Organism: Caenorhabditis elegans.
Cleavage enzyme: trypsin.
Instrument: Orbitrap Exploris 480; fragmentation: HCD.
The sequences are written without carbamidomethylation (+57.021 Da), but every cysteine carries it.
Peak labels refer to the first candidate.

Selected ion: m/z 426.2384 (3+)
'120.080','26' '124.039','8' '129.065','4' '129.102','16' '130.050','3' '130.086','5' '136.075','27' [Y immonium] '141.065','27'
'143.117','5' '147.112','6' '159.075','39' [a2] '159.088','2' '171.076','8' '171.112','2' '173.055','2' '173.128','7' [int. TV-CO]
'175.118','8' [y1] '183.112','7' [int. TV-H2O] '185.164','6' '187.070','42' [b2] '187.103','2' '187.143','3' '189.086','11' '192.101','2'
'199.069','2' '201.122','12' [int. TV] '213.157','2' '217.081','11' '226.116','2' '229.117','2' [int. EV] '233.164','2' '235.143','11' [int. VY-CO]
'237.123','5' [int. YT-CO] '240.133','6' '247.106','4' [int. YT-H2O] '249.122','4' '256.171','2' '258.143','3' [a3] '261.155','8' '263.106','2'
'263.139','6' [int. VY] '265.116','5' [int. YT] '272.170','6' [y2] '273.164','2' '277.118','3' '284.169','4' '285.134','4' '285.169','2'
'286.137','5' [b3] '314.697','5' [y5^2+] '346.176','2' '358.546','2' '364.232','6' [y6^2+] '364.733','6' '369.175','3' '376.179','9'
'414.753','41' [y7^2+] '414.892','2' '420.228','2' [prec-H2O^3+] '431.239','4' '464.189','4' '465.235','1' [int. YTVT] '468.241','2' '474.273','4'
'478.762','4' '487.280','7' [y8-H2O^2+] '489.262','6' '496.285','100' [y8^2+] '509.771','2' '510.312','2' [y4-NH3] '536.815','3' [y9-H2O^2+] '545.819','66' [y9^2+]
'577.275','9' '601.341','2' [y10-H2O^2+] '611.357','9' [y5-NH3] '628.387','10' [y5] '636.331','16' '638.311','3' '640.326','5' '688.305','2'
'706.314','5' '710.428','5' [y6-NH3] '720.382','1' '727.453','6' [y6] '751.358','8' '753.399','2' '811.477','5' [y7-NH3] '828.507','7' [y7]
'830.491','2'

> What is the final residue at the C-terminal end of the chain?
Arginine, symbol R.

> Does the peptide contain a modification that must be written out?
None to report.

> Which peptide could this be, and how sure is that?
#1 GEVYTVTVRPR (99%)

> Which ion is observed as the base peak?
The signal at m/z 496.285 is annotated y8^2+: the last 8 residues (YTVTVRPR), charge 2+.